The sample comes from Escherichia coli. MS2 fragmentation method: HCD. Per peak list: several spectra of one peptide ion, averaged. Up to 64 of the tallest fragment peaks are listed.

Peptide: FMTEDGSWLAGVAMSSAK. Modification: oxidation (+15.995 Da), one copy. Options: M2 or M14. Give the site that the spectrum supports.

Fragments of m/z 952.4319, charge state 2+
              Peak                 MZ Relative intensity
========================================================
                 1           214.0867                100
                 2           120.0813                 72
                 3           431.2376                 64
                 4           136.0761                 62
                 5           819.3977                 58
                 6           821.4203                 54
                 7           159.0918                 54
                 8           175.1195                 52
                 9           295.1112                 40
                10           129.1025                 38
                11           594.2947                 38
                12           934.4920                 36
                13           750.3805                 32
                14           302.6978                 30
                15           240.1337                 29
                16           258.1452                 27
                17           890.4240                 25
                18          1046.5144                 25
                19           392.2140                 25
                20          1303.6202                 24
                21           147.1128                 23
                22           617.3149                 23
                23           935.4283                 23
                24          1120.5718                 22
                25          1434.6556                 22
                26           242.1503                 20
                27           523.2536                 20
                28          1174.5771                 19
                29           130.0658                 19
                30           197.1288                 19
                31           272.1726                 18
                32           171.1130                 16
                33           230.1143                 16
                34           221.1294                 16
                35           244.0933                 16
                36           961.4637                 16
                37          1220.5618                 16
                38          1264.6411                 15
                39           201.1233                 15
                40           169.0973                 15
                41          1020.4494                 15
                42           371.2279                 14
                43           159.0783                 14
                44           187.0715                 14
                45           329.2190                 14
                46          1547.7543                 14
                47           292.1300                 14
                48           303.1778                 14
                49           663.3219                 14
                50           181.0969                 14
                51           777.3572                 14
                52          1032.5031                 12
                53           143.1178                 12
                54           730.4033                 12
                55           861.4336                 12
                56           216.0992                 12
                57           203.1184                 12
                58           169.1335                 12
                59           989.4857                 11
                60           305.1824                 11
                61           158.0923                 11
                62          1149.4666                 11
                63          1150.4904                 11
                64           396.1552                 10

Take b2 at 295.1112, y6 at 594.2947 and y9 at 821.4203: this evidence fits M2 and not M14. Answer: M2 (FM[Oxidation]TEDGSWLAGVAMSSAK).

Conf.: 99%
Assignments: 120.0813 = imm F, 129.1025 = y1-H2O, 147.1128 = y1, 159.0918 = imm W, 201.1233 = y2-NH3, 242.1503 = int. LAG, 295.1112 = b2, 305.1824 = y3, 392.2140 = y4, 396.1552 = b3, 523.2536 = y5, 594.2947 = y6, 750.3805 = y8, 821.4203 = y9, 934.4920 = y10, 1120.5718 = y11, 1264.6411 = y13